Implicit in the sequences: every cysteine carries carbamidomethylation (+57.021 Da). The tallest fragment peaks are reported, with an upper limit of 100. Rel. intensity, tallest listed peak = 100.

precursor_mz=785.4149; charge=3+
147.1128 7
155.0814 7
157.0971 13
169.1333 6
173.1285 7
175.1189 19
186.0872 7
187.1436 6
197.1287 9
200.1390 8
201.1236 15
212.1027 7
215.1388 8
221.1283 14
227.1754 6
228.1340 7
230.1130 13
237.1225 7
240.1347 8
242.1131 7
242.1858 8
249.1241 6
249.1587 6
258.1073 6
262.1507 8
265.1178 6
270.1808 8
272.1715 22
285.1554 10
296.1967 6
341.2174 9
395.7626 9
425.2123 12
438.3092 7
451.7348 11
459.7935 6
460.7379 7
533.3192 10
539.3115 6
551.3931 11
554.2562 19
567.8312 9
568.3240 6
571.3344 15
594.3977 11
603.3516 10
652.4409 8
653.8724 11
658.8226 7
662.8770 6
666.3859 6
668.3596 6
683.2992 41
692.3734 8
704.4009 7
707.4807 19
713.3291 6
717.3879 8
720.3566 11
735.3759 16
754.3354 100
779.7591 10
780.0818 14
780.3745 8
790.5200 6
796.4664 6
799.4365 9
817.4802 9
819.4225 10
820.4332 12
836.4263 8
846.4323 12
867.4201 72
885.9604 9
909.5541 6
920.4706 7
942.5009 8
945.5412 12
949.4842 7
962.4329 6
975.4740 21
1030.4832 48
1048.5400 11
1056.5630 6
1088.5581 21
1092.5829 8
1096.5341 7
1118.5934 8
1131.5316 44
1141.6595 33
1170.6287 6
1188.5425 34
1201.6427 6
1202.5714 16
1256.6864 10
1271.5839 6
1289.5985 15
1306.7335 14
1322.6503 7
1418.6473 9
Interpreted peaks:
157.0971,b1
169.1333,PV-CO internal
175.1189,y1
187.1436,LT-CO internal
197.1287,PV internal
212.1027,TQ-H2O internal
215.1388,LT internal
230.1130,TQ internal
237.1225,TY-CO internal
242.1858,a2
258.1073,QE internal
262.1507,y2
265.1178,TY internal
270.1808,b2
395.7626,b7-H2O²⁺
425.2123,y3
438.3092,IKPV internal
459.7935,b8-H2O²⁺
533.3192,b9²⁺
554.2562,y4
567.8312,b10-H2O²⁺
568.3240,b10-NH3²⁺
594.3977,b5
603.3516,b11-H2O²⁺
653.8724,b12-H2O²⁺
662.8770,b12²⁺
668.3596,PVLTQE internal
683.2992,y5
707.4807,b6
754.3354,y6
790.5200,b7-H2O
867.4201,y7
1030.4832,y8
1131.5316,y9
1202.5714,y10
1271.5839,y11-H2O
1289.5985,y11
1306.7335,b12-H2O
1418.6473,y12
Top hit: (carb)-IIKPVLTQESATYIAEEYSR
Confidence in the match: 0.99
Modifications: carbamylation on the N-terminus | Calculated monoisotopic mass: 2353.2165 Da | Precursor error: +2.7 ppm | Backbone bonds with an ion: 16 of 19 | Protein: DNA replication licensing factor MCM3 (MCM3, P25205) | Residues: 577-596 | Measured neutral mass: 2353.223 Da

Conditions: The sample under study is from Homo sapiens. Conditions of this sample: strain: NB4; material: cells; medium: RPMI-1640; method: label-free nanoLC-MS/MS, Q Exactive, Top10 HCD. The proteins were cleaved with trypsin. Spectra were acquired by HCD fragmentation.